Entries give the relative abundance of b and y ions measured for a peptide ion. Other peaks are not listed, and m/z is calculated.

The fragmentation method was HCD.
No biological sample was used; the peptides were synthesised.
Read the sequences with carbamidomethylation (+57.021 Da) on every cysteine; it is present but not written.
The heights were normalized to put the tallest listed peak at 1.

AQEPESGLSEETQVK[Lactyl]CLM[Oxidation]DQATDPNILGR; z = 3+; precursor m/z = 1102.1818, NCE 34
175.12; 0.351 = y1 | 200.10; 0.202 = b2 | 232.14; 0.231 = y2 | 345.22; 0.275 = y3 | 669.40; 1.000 = y6 | 885.48; 0.204 = y8 | 956.52; 0.257 = y9 | 1084.57; 0.199 = y10

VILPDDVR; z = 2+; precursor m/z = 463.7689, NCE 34
175.12; 0.309 = y1 | 213.16; 0.590 = b2 | 274.19; 1.000 = y2 | 301.15; 0.245 = y5++ | 357.69; 0.023 = y6++ | 389.21; 0.188 = y3 | 504.24; 0.117 = y4 | 601.29; 0.977 = y5 |
714.38; 0.575 = y6 | 827.46; 0.081 = y7

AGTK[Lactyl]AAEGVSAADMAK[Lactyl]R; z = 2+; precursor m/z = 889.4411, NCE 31
129.07; 0.352 = b2 | 175.12; 0.933 = y1 | 230.11; 0.146 = b3 | 375.24; 0.042 = y2 | 430.23; 0.056 = b4 | 446.27; 0.102 = y3 | 501.27; 0.207 = b5 | 577.31; 0.280 = y4 |
639.31; 0.198 = y12++ | 692.34; 0.099 = y5 | 701.35; 0.227 = b7 | 702.33; 0.068 = b15++ | 758.37; 0.099 = b8 | 763.38; 0.191 = y6 | 802.39; 0.059 = b16++ | 825.41; 0.022 = y15++ |
834.41; 0.239 = y7 | 921.45; 0.907 = y8 | 944.47; 0.013 = b10 | 1020.51; 0.038 = y9 | 1077.54; 0.536 = y10 | 1086.54; 0.100 = b12 | 1201.57; 0.029 = b13 | 1206.58; 0.352 = y11 |
1277.62; 1.000 = y12 | 1348.65; 0.124 = y13 | 1548.77; 0.025 = y14 | 1603.76; 0.017 = b16

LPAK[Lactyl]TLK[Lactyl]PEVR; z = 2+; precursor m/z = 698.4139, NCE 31
175.12; 0.266 = y1 | 211.14; 1.000 = b2 | 274.19; 0.241 = y2 | 282.18; 0.077 = b3 | 403.23; 0.006 = y3 | 448.78; 0.013 = b7++ | 457.77; 0.010 = y7++ | 482.30; 0.128 = b4 |
500.28; 0.484 = y4 | 557.83; 0.071 = y8++ | 583.34; 0.070 = b5 | 593.35; 0.014 = y9++ | 641.87; 0.585 = y10++ | 696.43; 0.003 = b6 | 700.40; 0.285 = y5 | 813.48; 0.302 = y6 |
896.55; 0.051 = b7 | 914.53; 0.434 = y7 | 1114.65; 0.152 = y8 | 1122.64; 0.022 = b9 | 1185.68; 0.203 = y9 | 1282.74; 0.047 = y10

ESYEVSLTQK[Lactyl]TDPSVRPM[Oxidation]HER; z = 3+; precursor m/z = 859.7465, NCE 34
175.12; 0.139 = y1 | 217.08; 0.091 = b2 | 380.15; 0.126 = b3 | 441.22; 0.021 = y3 | 509.19; 0.101 = b4 | 562.79; 1.000 = y9++ | 620.30; 0.016 = y10++ | 670.82; 0.067 = y11++ |
685.31; 0.018 = y5 | 770.88; 0.086 = y12++ | 834.91; 0.053 = y13++ | 885.43; 0.216 = y14++ | 941.98; 0.094 = y15++ | 985.49; 0.367 = y16++ | 1035.03; 0.171 = y17++ | 1099.55; 0.064 = y18++ |
1124.56; 0.140 = y9 | 1181.08; 0.021 = y19++ | 1237.59; 0.030 = b10

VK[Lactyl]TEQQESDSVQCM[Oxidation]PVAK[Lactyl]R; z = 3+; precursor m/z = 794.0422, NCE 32
175.12; 0.618 = y1 | 201.12; 0.087 = b3++ | 273.17; 0.063 = y4++ | 300.19; 0.499 = b2 | 329.67; 0.043 = b5++ | 375.24; 0.302 = y2 | 393.70; 0.029 = b6++ | 401.24; 0.076 = b3 |
446.27; 0.286 = y3 | 458.22; 0.030 = b7++ | 501.74; 0.094 = b8++ | 545.34; 0.139 = y4 | 642.39; 1.000 = y5 | 652.30; 0.124 = b11++ | 689.83; 0.024 = y11++ | 786.40; 0.229 = b6 |
915.44; 0.181 = b7 | 1002.47; 0.141 = b8 | 1077.52; 0.338 = y8 | 1204.53; 0.035 = b10

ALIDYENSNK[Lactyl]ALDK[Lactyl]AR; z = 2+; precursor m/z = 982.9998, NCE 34
175.12; 0.511 = y1 | 185.13; 0.608 = b2 | 246.16; 0.214 = y2 | 413.24; 0.188 = b4 | 446.27; 0.771 = y3 | 561.30; 0.449 = y4 | 674.38; 0.322 = y5 | 745.42; 0.679 = y6 |
819.39; 0.106 = b7 | 945.54; 0.302 = y7 | 1059.58; 0.474 = y8 | 1146.61; 0.528 = y9 | 1260.65; 1.000 = y10 | 1389.70; 0.629 = y11 | 1552.76; 0.288 = y12 | 1667.79; 0.558 = y13

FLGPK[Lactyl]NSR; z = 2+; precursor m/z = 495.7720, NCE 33
175.12; 0.078 = y1 | 261.16; 0.085 = b2 | 262.15; 0.027 = y2 | 318.18; 0.019 = b3 | 337.19; 0.308 = y5++ | 365.70; 0.257 = y6++ | 376.19; 0.084 = y3 | 422.24; 0.037 = y7++ |
576.31; 0.097 = y4 | 673.36; 0.173 = y5 | 730.38; 1.000 = y6 | 843.47; 0.086 = y7

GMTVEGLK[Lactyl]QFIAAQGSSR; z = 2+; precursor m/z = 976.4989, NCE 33
175.12; 0.405 = y1 | 189.07; 0.159 = b2 | 262.15; 0.099 = y2 | 290.12; 0.440 = b3 | 349.18; 0.072 = y3 | 389.19; 0.145 = b4 | 406.20; 0.465 = y4 | 534.26; 0.316 = y5 |
605.30; 0.543 = y6 | 676.34; 0.926 = y7 | 688.33; 0.084 = b7 | 789.42; 0.624 = y8 | 936.49; 0.731 = y9 | 1064.55; 1.000 = y10 | 1264.66; 0.989 = y11 | 1377.75; 0.166 = y12 |
1418.73; 0.064 = b13 | 1434.77; 0.805 = y13 | 1546.79; 0.073 = b14 | 1563.81; 0.542 = y14

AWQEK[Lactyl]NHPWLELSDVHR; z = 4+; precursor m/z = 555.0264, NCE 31
156.59; 0.056 = y2++ | 175.12; 0.459 = y1 | 206.13; 0.253 = y3++ | 258.12; 0.885 = b2 | 263.64; 0.098 = y4++ | 307.16; 0.241 = y5++ | 312.18; 0.402 = y2 | 355.17; 0.014 = b8+++ |
358.17; 0.010 = b5++ | 363.70; 0.171 = y6++ | 386.18; 0.085 = b3 | 411.25; 0.396 = y3 | 417.20; 0.025 = b9+++ | 417.89; 0.077 = y10+++ | 428.22; 0.025 = y7++ | 483.73; 0.011 = b7++ |
484.76; 0.080 = y8++ | 501.59; 0.019 = y12+++ | 526.27; 0.437 = y4 | 568.29; 0.017 = y13+++ | 577.80; 0.007 = y9++ | 613.31; 1.000 = y5 | 626.33; 0.247 = y10++ | 653.99; 0.067 = y15+++ |
681.83; 0.004 = b10++ | 694.86; 0.067 = y11++ | 715.34; 0.004 = b5 | 716.02; 0.010 = y16+++ | 726.39; 0.585 = y6 | 751.88; 0.024 = y12++ | 851.94; 0.087 = y13++ | 855.43; 0.442 = y7 |
916.46; 0.028 = y14++ | 953.46; 0.006 = b15++ | 966.44; 0.019 = b7 | 968.52; 0.375 = y8 | 1154.60; 0.047 = y9 | 1251.65; 0.126 = y10 | 1362.66; 0.003 = b10 | 1388.71; 0.002 = y11

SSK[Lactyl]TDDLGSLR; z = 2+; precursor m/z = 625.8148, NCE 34
175.12; 1.000 = y1 | 288.20; 0.066 = y2 | 375.19; 0.088 = b3 | 432.26; 0.199 = y4 | 538.78; 0.060 = y9++ | 545.34; 0.209 = y5 | 660.37; 0.202 = y6 | 775.39; 0.281 = y7 |
876.44; 0.744 = y8 | 1076.56; 0.112 = y9